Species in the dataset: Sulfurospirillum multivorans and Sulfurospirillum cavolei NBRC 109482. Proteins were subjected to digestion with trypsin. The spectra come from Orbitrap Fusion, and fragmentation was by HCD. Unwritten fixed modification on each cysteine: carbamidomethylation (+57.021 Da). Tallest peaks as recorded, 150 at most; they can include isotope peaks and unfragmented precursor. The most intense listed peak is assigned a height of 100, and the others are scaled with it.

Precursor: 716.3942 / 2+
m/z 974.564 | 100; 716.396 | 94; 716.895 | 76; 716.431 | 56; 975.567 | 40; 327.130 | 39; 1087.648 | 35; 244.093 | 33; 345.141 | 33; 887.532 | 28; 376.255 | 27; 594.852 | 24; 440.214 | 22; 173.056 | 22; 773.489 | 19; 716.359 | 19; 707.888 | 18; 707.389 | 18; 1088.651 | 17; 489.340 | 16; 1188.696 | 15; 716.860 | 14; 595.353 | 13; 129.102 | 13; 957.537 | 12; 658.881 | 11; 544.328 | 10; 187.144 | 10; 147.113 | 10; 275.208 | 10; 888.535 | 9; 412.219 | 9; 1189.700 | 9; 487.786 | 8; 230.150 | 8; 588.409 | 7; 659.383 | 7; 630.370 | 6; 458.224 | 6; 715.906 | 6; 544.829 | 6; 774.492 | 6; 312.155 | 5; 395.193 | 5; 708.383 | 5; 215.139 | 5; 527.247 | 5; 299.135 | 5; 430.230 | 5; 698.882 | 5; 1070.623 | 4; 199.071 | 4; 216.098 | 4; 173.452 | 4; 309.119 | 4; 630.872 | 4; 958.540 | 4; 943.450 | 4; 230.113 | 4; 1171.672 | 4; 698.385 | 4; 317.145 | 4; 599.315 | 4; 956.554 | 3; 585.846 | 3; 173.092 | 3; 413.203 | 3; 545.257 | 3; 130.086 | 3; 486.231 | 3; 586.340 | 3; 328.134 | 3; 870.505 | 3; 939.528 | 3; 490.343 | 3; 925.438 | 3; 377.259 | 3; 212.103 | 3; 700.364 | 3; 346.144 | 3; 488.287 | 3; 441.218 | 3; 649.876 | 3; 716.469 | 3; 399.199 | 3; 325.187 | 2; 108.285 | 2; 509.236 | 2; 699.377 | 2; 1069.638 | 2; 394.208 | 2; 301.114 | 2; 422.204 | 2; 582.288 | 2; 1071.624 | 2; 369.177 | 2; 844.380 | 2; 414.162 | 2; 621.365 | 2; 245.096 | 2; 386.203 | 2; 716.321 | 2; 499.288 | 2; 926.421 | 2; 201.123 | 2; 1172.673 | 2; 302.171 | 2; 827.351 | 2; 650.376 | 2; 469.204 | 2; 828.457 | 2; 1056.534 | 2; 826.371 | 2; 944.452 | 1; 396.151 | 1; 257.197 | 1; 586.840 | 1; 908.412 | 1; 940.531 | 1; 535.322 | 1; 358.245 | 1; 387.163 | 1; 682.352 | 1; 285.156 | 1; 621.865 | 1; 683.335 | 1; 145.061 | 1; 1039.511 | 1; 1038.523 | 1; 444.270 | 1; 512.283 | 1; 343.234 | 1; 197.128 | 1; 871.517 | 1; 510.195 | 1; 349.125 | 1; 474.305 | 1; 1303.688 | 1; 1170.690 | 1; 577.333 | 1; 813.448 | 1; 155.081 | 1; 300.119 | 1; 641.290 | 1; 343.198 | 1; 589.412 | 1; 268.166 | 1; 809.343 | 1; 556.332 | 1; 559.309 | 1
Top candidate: DGATLSNGQVITKK
How sure: 0.99
Next best: -
Mods: none | Elemental formula: C60H106N18O22 | Calculated monoisotopic mass: 1430.7729 Da | Error: +0.7 ppm | Matched intensity: 76% | Bond coverage: 12 of 13 | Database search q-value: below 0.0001 | Species: Sulfurospirillum multivorans
Marked peaks: y1-H2O 129.102, y1-NH3 130.086, a2 145.061, y1 147.113, internal AT-H2O 155.081, b2 173.056, internal AT 173.092, internal TL-CO 187.144, internal TL-H2O 197.128, internal LS 201.123, internal GAT-H2O 212.103, internal TL 215.139, a3 216.098, internal GAT 230.113, internal TK 230.150, b3 244.093, b3 13C 245.096, y2-H2O 257.197, y2 275.208, internal GQV 285.156, internal TLS 302.171, a4 317.145, b4-H2O 327.130, b4-H2O 13C 328.134, internal GATL 343.198, internal ITK 343.234, b4 345.141, b4 13C 346.144, y3-H2O 358.245, y3 376.255, y3 13C 377.259, internal SNGQ 387.163, internal NGQV 399.199, a5 430.230, b5-H2O 440.214, b5-H2O 13C 441.218, y8²⁺ 444.270, b5 458.224, y9²⁺ 487.786, y9²⁺ 13C 488.287, y4 489.340, y4 13C 490.343, b6-H2O 527.247, y10-H2O²⁺ 535.322, y10²⁺ 544.328, y10²⁺ 13C 544.829, b6 545.257, y11-H2O²⁺ 585.846, y11-NH3²⁺ 586.340, y11-NH3²⁺ 13C 586.840, y5 588.409, y5 13C 589.412, y11²⁺ 594.852, y11²⁺ 13C 595.353, y12-H2O²⁺ 621.365, y12-H2O²⁺ 13C 621.865, y12²⁺ 630.370, y12²⁺ 13C 630.872, b7-H2O 641.290, y13-H2O²⁺ 649.876, y13-H2O²⁺ 13C 650.376, y13²⁺ 658.881, y13²⁺ 13C 659.383, precursor-H2O²⁺ 707.389, precursor-NH3²⁺ 707.888, precursor²⁺ 716.396, y7 773.489, y7 13C 774.492, b9-H2O 826.371, b9-NH3 827.351, b9 844.380, y8-NH3 870.505, y8 887.532, y8 13C 888.535, b10-H2O 925.438, b10-NH3 926.421, b10 943.450, b10 13C 944.452, y9-H2O 956.554, y9-NH3 957.537, y9-NH3 13C 958.540, y9 974.564, y9 13C 975.567, b11-H2O 1038.523, b11-NH3 1039.511, b11 1056.534, y10-H2O 1069.638, y10-NH3 1070.623, y10-NH3 13C 1071.624, y10 1087.648, y10 13C 1088.651, y11-H2O 1170.690, y11-NH3 1171.672, y11-NH3 13C 1172.673, y11 1188.696, y11 13C 1189.700